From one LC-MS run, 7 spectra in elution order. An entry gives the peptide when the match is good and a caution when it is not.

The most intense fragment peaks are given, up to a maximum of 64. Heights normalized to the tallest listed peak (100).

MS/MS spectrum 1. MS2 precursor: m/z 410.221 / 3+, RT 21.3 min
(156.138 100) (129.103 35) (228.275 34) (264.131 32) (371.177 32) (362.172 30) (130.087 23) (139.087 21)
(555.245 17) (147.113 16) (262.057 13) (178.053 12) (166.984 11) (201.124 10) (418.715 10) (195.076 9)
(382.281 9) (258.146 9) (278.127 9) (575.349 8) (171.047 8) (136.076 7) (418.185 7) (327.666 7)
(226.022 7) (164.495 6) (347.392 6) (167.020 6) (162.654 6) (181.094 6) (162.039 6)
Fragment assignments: y1 at 147.113, y5 at 575.349, b3 at 418.185, b4 at 555.245, b4²⁺ at 278.127, b5²⁺ at 327.666, b6²⁺ at 371.177, y1-H2O at 129.103, y1-NH3 at 130.087, y2-H2O at 258.146, b6-H2O²⁺ at 362.172, b7-H2O²⁺ at 418.715
Putative peptide: RC(+57.02)THVSLVEK
Assignment confidence: 85%
Mods: carbamidomethylation on C2

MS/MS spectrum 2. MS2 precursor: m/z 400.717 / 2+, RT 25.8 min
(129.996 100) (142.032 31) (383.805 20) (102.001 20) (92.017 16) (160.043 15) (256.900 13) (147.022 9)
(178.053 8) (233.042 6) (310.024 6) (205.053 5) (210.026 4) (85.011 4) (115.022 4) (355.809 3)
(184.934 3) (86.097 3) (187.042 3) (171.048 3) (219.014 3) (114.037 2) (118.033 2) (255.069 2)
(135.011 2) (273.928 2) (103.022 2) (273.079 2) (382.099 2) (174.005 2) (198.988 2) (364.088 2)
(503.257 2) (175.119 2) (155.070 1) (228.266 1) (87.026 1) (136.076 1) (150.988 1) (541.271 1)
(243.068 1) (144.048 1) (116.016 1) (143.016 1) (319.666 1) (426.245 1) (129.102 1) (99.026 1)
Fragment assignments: y1 at 175.119, y5 at 503.257, imm(L/I) at 86.097
Putative peptide: SPIADAAR
Assignment confidence: 25%

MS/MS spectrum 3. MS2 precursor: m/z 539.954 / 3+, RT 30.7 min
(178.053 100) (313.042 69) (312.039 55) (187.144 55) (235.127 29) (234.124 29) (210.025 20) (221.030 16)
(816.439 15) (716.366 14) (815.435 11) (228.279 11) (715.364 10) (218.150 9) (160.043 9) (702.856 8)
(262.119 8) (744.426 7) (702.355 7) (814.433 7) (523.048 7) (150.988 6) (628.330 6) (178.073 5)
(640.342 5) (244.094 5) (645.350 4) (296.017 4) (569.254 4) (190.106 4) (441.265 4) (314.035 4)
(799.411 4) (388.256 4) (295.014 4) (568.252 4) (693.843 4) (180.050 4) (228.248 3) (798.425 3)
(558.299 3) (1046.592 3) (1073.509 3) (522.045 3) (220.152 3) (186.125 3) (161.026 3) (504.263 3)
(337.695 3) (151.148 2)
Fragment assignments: y2 at 218.150, y4 at 388.256, y6 at 645.350, y7 at 744.426, y10 at 1046.592, y13²⁺ at 702.355, y6-NH3 at 628.330, y13-NH3²⁺ at 693.843, a2 at 187.144, y13²⁺ isotope at 702.856
Putative peptide: TINENSSKVQEGIAK
Assignment confidence: 90%
Mods: none

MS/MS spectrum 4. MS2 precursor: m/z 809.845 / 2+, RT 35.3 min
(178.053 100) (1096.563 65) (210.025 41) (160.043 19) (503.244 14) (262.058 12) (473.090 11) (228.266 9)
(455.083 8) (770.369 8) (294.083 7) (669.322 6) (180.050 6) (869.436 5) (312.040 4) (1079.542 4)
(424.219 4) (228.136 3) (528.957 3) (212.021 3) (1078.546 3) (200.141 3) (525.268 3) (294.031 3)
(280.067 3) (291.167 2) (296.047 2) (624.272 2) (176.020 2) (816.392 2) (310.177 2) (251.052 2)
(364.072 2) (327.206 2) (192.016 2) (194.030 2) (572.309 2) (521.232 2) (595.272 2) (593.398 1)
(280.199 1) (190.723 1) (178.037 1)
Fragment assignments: -
Putative peptide: no confident match

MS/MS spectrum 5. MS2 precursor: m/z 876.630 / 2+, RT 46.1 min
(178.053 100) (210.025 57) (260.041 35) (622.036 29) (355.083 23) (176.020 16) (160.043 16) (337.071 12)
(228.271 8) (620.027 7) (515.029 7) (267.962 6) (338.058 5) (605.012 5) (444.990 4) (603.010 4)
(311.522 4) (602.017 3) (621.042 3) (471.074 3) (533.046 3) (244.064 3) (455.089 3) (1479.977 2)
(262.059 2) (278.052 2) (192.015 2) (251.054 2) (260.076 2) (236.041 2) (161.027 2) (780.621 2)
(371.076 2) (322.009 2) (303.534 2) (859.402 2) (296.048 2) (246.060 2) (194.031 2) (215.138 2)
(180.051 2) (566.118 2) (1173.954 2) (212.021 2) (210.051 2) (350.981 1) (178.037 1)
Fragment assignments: -
Putative peptide: no peptide assigned

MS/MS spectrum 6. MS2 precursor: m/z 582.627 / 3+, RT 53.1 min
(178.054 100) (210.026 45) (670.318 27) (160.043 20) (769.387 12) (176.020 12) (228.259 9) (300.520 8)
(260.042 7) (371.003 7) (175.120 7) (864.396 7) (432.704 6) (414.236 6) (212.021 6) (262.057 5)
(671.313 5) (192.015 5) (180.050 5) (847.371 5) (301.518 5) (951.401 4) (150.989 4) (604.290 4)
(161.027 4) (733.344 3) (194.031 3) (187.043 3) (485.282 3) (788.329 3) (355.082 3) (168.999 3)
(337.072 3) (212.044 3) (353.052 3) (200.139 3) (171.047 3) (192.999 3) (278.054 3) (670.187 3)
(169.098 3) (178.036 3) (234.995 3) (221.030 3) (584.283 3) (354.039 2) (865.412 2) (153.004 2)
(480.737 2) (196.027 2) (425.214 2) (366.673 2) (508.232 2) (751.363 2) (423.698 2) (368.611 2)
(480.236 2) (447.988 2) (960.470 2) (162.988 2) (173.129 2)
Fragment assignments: y1 at 175.120, y3 at 425.214, y6 at 670.318, y7 at 769.387, b4 at 508.232, b7 at 864.396, b7²⁺ at 432.704, b5-NH3 at 604.290, b6-H2O²⁺ at 366.673, b7-NH3 at 847.371, b7-H2O²⁺ at 423.698, b8-H2O²⁺ at 480.236, b8-NH3²⁺ at 480.737, internal-NIVS at 414.236
Putative peptide: QQHNIENIVSGTSYR
Assignment confidence: 85%
Mods: none

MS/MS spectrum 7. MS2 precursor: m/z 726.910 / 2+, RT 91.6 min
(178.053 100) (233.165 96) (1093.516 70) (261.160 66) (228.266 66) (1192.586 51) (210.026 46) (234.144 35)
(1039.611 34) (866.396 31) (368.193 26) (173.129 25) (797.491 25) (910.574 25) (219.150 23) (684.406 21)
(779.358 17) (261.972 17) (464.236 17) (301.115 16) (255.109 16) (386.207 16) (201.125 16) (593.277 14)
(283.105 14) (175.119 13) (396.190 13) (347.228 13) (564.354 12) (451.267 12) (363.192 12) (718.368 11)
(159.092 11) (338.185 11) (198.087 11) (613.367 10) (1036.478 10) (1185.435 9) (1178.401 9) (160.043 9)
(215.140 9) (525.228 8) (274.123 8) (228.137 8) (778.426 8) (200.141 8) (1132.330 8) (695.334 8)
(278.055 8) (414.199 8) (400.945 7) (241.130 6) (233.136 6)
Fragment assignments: y2 at 234.144, y3 at 347.228, y6 at 684.406, y7 at 797.491, y8 at 910.574, y9 at 1039.611, b4 at 301.115, b5 at 414.199, b4-H2O at 283.105, b5-H2O at 396.190, b6-H2O at 525.228, a5 at 386.207
Putative peptide: EGGGIELISHIISK
Assignment confidence: 95%
Mods: none

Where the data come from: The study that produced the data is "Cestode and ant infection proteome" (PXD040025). Sample source (organism): Temnothorax nylanderi. The proteins had been digested by trypsin. The mass spectrometer used was Q Exactive HF, with HCD as the fragmentation method.